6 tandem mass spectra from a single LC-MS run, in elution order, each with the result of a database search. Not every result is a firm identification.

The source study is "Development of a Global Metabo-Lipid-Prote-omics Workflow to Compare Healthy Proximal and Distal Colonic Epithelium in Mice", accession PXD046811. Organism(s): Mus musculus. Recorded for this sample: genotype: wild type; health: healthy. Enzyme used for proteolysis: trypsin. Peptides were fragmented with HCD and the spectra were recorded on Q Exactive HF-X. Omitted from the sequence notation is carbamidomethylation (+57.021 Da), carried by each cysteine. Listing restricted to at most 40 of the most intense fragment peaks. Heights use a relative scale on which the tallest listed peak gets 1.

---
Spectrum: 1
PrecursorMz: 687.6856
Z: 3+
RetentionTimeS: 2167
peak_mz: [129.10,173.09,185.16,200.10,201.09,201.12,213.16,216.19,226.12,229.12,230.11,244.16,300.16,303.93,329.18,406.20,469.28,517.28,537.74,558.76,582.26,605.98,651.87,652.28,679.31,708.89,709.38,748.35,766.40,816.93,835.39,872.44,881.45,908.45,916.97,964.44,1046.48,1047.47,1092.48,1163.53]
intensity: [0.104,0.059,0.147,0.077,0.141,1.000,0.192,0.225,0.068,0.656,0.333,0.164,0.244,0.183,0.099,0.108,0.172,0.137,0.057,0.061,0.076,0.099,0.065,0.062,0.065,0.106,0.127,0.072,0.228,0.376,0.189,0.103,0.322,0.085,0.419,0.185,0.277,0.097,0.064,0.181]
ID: DLAETNN(+0.98)QHQQALKPQPK
P(correct): 45%
Also possible: DLAETN(+0.98)NQHQQALKPQPK, 40%
Ion assignments (best match):
ion	m/z
y1-H2O	129.10
internal QA	200.10
a2	201.12
internal PQ	226.12
b2	229.12
y2	244.16
b3	300.16
y4	469.28
y11 2+	651.87
y12 2+	709.38
y13 2+	766.40
y14 2+	816.93
y15-H2O 2+	872.44
y15 2+	881.45
y16-NH3 2+	908.45
y16 2+	916.97

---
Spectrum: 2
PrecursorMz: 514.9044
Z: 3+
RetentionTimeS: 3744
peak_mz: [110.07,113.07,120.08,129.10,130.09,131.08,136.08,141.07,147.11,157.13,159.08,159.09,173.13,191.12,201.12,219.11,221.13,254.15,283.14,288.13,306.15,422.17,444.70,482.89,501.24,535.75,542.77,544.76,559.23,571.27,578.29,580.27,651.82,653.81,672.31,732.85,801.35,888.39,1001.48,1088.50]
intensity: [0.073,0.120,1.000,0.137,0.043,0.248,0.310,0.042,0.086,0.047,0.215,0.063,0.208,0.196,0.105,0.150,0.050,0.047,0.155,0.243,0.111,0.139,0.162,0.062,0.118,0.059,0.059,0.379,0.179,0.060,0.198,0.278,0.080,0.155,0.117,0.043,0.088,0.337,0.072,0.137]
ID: NICAM(+15.99)SMERRMK
P(correct): 35%
Ion assignments:
ion	m/z
y1-H2O	129.10
y1-NH3	130.09
y1	147.11

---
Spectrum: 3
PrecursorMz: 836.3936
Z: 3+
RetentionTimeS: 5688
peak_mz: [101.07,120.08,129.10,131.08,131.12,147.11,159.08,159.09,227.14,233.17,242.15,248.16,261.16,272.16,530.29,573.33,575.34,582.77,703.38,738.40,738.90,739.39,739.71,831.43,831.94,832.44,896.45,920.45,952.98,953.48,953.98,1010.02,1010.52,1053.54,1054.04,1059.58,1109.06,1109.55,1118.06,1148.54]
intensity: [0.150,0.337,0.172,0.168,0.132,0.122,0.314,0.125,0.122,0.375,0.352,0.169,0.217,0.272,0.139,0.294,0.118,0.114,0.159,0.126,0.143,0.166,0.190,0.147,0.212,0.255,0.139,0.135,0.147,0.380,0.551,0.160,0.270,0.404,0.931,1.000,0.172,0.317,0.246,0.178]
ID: FLFVDKNFM(+15.99)NSPMAQADW(+31.99)VAK
P(correct): 20%
Also possible: FLFVDKNFMNSPM(+15.99)AQADW(+31.99)VAK, 10%
Ion assignments (best match):
ion	m/z
immonium Q	101.07
immonium F	120.08
y1-H2O	129.10
y1	147.11
immonium W	159.09
a2	233.17
b2	261.16
y8	920.45
y10	1148.54

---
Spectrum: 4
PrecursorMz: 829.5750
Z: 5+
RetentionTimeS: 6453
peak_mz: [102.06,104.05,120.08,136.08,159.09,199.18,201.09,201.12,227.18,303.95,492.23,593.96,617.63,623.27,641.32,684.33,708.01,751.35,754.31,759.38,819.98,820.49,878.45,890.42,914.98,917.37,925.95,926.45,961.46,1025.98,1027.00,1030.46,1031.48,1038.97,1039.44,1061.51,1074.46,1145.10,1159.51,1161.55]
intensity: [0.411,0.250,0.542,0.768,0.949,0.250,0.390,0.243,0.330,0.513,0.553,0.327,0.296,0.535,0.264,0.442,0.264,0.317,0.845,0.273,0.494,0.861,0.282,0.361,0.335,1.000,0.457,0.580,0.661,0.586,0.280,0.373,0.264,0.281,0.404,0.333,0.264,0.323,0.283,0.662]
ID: RLEEAHKAQQYYFDAAEAEAWMSEQELYMMSEEK picked at isotope +2
P(correct): 90%
Chemical formula: C181H265N45O61S3 | Share of listed intensity explained: 70% | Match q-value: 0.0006
Ion assignments:
ion	m/z
immonium E	102.06
immonium M	104.05
immonium F	120.08
immonium Y	136.08
immonium W	159.09
internal EA	201.09
y4	492.23
b14 3+	593.96
b15 3+	617.63
y5	623.27
b16 3+	641.32
b17 3+	684.33
b18 3+	708.01
y6	754.31
b12 2+	759.38
b14 2+	890.42
y7	917.37
b15 2+	925.95
b15 2+ iso1	926.45
b16 2+	961.46
b17 2+	1025.98
y8	1030.46
b18 2+	1061.51
y9	1159.51
b20 2+	1161.55

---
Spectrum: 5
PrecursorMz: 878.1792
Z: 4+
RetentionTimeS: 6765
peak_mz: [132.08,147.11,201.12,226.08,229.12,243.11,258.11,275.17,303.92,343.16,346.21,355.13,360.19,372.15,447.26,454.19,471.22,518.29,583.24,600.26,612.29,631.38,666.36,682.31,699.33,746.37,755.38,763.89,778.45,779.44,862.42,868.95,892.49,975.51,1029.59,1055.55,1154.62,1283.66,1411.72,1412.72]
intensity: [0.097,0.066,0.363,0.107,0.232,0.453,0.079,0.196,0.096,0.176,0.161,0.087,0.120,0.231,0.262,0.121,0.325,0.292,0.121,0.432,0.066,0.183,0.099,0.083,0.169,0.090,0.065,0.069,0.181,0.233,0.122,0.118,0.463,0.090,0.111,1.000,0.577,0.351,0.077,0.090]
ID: no reliable match

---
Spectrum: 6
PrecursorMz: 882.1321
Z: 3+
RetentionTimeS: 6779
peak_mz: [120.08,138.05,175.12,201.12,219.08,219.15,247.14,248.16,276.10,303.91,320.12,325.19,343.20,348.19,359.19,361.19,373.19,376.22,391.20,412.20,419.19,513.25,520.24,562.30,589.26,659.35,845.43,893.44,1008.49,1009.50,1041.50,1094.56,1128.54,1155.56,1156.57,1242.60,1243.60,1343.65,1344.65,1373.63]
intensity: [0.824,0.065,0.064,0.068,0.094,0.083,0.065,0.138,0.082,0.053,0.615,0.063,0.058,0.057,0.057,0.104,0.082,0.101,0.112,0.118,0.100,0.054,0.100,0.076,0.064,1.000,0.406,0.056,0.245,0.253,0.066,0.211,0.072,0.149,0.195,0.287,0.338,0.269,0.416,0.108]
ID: ALSALPPEPGGVPLHSPWTFWLDR picked at isotope +1
P(correct): 50%
Ion assignments:
ion	m/z
immonium F	120.08
y1	175.12
b4-H2O	325.19
b4	343.20
y19 2+	1094.56
y10	1344.65